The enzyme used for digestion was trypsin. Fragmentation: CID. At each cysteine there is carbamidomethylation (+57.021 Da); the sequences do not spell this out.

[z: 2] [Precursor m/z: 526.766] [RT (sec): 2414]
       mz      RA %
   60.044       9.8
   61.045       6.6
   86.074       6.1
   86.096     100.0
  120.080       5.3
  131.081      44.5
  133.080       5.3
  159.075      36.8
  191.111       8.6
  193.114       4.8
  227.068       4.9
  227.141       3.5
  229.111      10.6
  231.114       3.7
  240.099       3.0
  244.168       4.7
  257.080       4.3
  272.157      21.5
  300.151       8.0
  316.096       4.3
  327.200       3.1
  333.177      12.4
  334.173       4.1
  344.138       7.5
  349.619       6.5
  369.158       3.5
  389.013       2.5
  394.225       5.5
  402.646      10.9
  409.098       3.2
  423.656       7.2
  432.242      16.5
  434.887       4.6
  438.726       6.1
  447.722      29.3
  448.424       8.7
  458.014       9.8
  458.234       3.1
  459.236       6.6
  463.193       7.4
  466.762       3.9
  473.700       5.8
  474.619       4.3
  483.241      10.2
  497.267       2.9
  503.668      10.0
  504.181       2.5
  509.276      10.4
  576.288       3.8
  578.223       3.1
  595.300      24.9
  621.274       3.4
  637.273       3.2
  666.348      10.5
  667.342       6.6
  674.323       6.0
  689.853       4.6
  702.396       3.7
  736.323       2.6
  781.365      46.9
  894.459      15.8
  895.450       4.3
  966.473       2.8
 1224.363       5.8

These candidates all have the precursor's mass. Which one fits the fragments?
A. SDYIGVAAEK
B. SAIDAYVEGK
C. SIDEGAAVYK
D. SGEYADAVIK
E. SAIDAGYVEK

Pick B, SAIDAYVEGK.

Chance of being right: 99%
Labelled peaks: y3 333.177 | y4 432.242 | y5 595.300 | y6 666.348 | y7 781.365 | y8 894.459 | y8²⁺ 447.722 | y9²⁺ 483.241 | b2 159.075 | b3 272.157 | b5 458.234 | b6 621.274 | y8-H2O²⁺ 438.726 | a1 60.044 | a2 131.081 | a3 244.168 | int. AID 300.151 | int. AYV 334.173 | immonium L/I 86.096